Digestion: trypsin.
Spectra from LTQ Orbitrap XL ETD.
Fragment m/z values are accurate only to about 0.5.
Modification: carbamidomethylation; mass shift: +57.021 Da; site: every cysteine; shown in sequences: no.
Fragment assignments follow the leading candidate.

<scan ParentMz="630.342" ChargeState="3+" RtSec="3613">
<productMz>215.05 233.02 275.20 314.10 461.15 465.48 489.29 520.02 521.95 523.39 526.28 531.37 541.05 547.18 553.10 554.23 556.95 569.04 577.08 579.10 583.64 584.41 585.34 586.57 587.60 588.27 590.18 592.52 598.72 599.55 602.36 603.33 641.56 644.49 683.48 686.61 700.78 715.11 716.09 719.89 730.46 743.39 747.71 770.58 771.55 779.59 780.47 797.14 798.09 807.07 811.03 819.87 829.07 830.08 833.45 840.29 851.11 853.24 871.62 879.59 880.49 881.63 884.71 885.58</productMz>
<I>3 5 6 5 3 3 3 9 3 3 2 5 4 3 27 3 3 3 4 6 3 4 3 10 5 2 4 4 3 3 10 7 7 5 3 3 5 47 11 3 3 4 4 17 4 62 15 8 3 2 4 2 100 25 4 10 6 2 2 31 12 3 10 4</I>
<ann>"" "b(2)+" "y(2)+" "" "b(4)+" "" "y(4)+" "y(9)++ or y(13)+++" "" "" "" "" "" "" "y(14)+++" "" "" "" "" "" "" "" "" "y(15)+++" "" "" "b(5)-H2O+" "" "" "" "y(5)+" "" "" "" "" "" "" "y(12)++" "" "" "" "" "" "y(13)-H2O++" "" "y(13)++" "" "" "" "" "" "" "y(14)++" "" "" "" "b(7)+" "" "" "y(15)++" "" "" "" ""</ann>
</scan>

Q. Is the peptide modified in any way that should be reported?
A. Yes. What should be reported: oxidation on M5.

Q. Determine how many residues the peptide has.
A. Length: 16 residues.

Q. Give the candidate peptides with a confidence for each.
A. MTVEM(+15.99)ENPLILLVDKK - secure, 99%

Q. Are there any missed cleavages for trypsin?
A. 1: after K15.